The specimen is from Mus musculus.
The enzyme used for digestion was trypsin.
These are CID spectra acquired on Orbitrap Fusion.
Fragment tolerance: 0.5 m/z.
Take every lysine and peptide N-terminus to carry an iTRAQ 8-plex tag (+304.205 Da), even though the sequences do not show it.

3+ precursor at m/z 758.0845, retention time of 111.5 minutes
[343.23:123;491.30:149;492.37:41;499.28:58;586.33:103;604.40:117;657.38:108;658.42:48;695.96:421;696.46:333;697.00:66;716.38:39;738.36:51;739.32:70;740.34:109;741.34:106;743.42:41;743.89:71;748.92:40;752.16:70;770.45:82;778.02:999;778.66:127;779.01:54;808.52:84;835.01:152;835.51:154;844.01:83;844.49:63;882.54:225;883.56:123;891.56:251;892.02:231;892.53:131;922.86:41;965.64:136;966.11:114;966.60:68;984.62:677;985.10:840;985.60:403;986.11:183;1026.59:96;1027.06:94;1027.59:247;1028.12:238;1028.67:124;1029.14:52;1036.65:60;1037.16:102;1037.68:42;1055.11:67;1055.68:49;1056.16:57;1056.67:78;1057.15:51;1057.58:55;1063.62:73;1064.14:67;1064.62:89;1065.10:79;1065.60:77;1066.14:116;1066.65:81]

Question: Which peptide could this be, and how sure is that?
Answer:
1. WIYDTSKLASGVPAR (fairly high, 90%)

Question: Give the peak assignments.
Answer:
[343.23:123 y3;491.30:149 b1;492.37:41 b1 M+1;499.28:58 y5;586.33:103 y6;604.40:117 b2;657.38:108 y7;658.42:48 y7 M+1;695.96:421 y11++;696.46:333 ?;697.00:66 ?;716.38:39 ?;738.36:51 ?;739.32:70 ?;740.34:109 ?;741.34:106 ?;743.42:41 ?;743.89:71 ?;748.92:40 ?;752.16:70 ?;770.45:82 y8;778.02:999 ?;778.66:127 ?;779.01:54 ?;808.52:84 b8++;835.01:152 y13++ or b9-H2O++;835.51:154 ?;844.01:83 b9++;844.49:63 ?;882.54:225 b4;883.56:123 b4 M+1;891.56:251 y14++;892.02:231 ?;892.53:131 ?;922.86:41 ?;965.64:136 b12++ or b5-H2O;966.11:114 ?;966.60:68 ?;984.62:677 ?;985.10:840 ?;985.60:403 ?;986.11:183 ?;1026.59:96 ?;1027.06:94 ?;1027.59:247 ?;1028.12:238 ?;1028.67:124 ?;1029.14:52 ?;1036.65:60 ?;1037.16:102 ?;1037.68:42 ?;1055.11:67 ?;1055.68:49 ?;1056.16:57 ?;1056.67:78 ?;1057.15:51 ?;1057.58:55 ?;1063.62:73 ?;1064.14:67 ?;1064.62:89 ?;1065.10:79 ?;1065.60:77 ?;1066.14:116 ?;1066.65:81 ?]

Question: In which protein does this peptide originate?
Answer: Ig kappa chain V-VI region NQ2-48.2.2 (P04941), residues 46 to 60 (not unique: other genes encoding it, 6).

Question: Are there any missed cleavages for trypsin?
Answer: missed=1; after K7.

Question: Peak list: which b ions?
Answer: b1, b2, b4, b8 and b9.

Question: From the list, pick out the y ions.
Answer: y3, y5, y6, y7, y8, y11 and y14.